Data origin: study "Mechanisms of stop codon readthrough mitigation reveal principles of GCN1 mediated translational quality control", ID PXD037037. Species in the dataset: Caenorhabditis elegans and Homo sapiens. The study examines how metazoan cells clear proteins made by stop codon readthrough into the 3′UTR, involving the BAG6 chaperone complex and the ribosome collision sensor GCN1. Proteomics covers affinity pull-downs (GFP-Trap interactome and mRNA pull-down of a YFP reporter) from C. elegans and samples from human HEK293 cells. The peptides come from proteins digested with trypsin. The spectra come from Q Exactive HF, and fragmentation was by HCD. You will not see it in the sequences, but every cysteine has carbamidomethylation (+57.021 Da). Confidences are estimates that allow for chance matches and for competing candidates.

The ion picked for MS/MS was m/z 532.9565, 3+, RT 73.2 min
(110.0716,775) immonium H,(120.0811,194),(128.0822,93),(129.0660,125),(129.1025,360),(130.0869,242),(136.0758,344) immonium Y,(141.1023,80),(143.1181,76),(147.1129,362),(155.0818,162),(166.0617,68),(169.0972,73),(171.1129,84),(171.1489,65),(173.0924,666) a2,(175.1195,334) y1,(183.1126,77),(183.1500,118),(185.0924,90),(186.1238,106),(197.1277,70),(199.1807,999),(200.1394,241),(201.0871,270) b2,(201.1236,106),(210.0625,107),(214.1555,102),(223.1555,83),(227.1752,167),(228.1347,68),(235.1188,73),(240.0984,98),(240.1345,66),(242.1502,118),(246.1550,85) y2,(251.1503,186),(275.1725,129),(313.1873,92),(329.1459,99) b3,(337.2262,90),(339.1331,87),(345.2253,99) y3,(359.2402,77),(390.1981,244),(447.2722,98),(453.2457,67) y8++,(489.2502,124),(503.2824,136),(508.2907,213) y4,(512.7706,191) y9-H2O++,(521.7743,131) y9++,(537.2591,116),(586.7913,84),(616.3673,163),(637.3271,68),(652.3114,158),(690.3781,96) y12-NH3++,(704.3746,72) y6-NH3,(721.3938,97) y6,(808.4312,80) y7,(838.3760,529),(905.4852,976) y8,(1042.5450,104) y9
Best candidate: AEQILHPSNVYVAR
Certainty: firm, 99%
Modifications: none | Formula: C71H113N21O21 | Calculated monoisotopic mass: 1595.8420 Da | Error: +3.6 ppm | Explained intensity: 40% | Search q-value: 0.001 | Taxon: Caenorhabditis elegans | Measured neutral mass: 1595.848 Da | Residues whose order the peaks leave open: A1-E2, N9-V10